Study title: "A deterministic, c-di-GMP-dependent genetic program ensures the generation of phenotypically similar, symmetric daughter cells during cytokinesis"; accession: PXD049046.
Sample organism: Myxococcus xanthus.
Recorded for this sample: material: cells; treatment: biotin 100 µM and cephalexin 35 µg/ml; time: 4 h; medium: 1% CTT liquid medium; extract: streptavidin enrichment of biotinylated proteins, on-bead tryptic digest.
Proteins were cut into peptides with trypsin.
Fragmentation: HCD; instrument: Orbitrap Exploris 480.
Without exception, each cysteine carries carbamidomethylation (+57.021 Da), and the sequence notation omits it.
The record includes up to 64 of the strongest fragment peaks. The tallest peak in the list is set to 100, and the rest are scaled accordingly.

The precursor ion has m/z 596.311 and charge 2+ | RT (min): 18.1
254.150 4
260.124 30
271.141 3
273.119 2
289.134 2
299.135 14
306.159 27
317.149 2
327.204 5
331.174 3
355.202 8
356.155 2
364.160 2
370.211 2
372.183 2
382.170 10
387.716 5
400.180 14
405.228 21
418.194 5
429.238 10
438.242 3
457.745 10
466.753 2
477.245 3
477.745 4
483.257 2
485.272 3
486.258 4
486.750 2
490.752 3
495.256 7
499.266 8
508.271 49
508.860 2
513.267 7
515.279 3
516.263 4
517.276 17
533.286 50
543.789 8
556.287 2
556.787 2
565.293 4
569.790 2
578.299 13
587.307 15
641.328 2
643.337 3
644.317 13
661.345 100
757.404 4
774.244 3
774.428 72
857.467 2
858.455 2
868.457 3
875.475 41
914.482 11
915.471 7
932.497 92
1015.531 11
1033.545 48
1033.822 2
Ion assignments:
  260.124 b3+
  289.134 y2-NH3+
  299.135 b4-H2O+
  306.159 y2+
  317.149 b4+
  331.174 y5++
  370.211 internal-LQQ
  387.716 y6++
  400.180 b5-H2O+
  405.228 y3+
  418.194 b5+
  429.238 y7-H2O++
  438.242 y7++
  457.745 y8-H2O++
  466.753 y8++
  508.271 y9-H2O++
  513.267 b6-H2O+
  515.279 y4-H2O+
  516.263 y4-NH3+
  517.276 y9++
  533.286 y4+
  543.789 y10-H2O++
  587.307 precursor-H2O++
  641.328 b7-H2O+
  644.317 y5-NH3+
  661.345 y5+
  757.404 y6-NH3+
  774.428 y6+
  857.467 y7-H2O+
  858.455 y7-NH3+
  868.457 b9-H2O+
  875.475 y7+
  914.482 y8-H2O+
  915.471 y8-NH3+
  932.497 y8+
  1015.531 y9-H2O+
  1033.545 y9+
Peptide: SATGTLQQVMR
Match probability: 99%
PTMs: none; Formula: C48H86N16O17S; Share of listed intensity explained: 87%; Precursor neutral mass: 1190.607 Da; Residues whose order the peaks leave open: S1-A2, M10-R11